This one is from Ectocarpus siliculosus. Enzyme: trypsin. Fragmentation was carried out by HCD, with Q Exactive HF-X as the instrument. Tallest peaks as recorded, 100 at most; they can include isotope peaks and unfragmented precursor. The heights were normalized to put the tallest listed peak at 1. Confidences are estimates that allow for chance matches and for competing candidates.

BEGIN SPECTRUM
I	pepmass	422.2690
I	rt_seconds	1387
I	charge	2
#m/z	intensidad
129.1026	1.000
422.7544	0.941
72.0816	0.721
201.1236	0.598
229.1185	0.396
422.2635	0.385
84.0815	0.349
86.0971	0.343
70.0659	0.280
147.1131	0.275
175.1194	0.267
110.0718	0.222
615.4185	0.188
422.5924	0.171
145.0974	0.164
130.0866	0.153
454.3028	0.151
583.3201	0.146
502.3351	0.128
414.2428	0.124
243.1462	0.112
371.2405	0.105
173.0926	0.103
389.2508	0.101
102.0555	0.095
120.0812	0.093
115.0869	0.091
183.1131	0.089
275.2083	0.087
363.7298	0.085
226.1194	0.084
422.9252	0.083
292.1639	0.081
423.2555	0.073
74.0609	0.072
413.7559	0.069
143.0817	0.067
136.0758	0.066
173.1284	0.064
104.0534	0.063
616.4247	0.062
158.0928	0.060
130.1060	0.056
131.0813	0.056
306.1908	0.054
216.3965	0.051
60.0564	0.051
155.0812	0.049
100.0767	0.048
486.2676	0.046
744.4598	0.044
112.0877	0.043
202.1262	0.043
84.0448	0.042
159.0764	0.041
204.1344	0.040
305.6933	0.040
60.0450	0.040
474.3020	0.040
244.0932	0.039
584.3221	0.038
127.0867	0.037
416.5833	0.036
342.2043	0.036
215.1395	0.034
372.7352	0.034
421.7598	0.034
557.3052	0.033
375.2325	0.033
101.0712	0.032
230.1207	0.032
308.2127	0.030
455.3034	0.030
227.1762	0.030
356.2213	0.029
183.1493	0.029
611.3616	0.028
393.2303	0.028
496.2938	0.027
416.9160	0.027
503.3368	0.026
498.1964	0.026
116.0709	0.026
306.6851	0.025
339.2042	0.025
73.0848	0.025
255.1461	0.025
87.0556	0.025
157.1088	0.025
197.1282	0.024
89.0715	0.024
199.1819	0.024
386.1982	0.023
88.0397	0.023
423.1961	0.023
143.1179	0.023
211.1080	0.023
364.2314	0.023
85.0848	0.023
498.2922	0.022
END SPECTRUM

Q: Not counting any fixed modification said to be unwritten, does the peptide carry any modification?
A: None to report.

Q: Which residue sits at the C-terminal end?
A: K (lysine).

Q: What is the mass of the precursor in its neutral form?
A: 842.523 Da, where the mass equals 2 times (m/z − 1.00728).

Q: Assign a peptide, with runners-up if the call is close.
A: VEILNKK
Probability correct: 0.99
Runners-up: none found

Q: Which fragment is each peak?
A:
* 129.1026 = y1-H2O
* 72.0816 = immonium V
* 201.1236 = a2
* 229.1185 = b2
* 84.0815 = immonium K-NH3
* 86.0971 = immonium L/I
* 147.1131 = y1
* 615.4185 = y5
* 130.0866 = y1-NH3
* 502.3351 = y4
* 371.2405 = y3-H2O
* 389.2508 = y3
* 102.0555 = immonium E
* 275.2083 = y2
* 363.7298 = y6-H2O++
* 413.7559 = prec-NH3++
* 616.4247 = y5 M+1
* 130.1060 = y1-H2O M+1
* 744.4598 = y6
* 202.1262 = a2 M+1
* 84.0448 = immonium E-H2O
* 342.2043 = b3
* 372.7352 = y6++
* 230.1207 = b2 M+1
* 308.2127 = y5++
* 356.2213 = internal EIL
* 503.3368 = y4 M+1
* 73.0848 = immonium V M+1
* 87.0556 = immonium N
* 211.1080 = b2-H2O
* 364.2314 = y6-H2O++ M+1
* 85.0848 = immonium K-NH3 M+1

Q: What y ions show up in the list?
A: y1, y2, y3, y4, y5 and y6.

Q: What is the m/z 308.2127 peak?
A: The signal at m/z 308.2127 corresponds to y5++, namely the last 5 residues (ILNKK), charge 2+.

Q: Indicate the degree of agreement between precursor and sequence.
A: The calculated m/z comes out at 422.2686, for an error of +1.1 ppm.